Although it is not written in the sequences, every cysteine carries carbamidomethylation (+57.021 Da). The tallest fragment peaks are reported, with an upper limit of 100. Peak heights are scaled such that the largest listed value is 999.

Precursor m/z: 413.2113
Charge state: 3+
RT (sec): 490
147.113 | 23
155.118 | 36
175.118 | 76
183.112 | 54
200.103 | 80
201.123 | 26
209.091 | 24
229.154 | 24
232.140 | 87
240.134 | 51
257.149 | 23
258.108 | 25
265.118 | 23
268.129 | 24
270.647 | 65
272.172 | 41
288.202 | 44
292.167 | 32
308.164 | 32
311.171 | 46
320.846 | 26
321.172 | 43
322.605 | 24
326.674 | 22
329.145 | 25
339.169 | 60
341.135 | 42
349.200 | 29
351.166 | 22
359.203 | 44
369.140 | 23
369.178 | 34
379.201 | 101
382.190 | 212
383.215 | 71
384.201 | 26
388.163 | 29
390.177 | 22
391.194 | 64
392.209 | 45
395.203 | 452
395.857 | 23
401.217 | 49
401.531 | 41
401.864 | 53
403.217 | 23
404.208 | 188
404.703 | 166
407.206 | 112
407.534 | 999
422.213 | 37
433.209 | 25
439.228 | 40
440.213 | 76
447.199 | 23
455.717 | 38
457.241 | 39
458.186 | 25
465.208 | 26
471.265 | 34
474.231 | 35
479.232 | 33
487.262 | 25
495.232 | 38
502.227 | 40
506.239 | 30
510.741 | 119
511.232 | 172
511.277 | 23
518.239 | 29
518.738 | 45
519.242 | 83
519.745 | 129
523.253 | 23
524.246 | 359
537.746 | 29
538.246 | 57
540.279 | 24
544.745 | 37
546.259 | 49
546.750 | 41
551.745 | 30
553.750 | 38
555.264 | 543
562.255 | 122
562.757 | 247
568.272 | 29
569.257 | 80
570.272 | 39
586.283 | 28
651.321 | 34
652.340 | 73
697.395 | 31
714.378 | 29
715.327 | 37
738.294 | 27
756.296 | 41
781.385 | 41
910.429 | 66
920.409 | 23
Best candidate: KAQEEKEYGR - high, 99%
Monoisotopic mass: 1236.6099 Da | Matched intensity: 60% | Backbone bonds with an ion: 9 of 9 | Protein: STEEP1 domain-containing protein (TGME49_269410, S8EY60) | Protein's organism: Toxoplasma gondii | Neutral mass: 1236.612 Da | Order not fixed by the main ion series: none
What each peak is: 175.118: y1, 183.112: b2-NH3, 200.103: AQ internal, 232.140: y2, 258.108: QE internal, 311.171: b3-NH3, 326.674: y5²⁺, 329.145: AQE internal, 382.190: y6-H2O²⁺, 391.194: y6²⁺, 395.203: y3, 407.206: precursor-H2O³⁺, 407.534: precursor-NH3³⁺, 422.213: b7²⁺, 439.228: b4-H2O, 440.213: b4-NH3, 447.199: y7-NH3²⁺, 455.717: y7²⁺, 457.241: b4, 458.186: AQEE internal, 495.232: b8-NH3²⁺, 506.239: y4-H2O, 510.741: y8-H2O²⁺, 511.232: y8-NH3²⁺, 519.745: y8²⁺, 523.253: b9-H2O²⁺, 524.246: y4, 546.259: y9-H2O²⁺, 546.750: y9-NH3²⁺, 555.264: y9²⁺, 568.272: b5-H2O, 569.257: b5-NH3, 586.283: b5, 652.340: y5, 714.378: b6, 781.385: y6, 910.429: y7

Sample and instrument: The material is from Toxoplasma gondii ME49. Digestion of the proteins employed trypsin.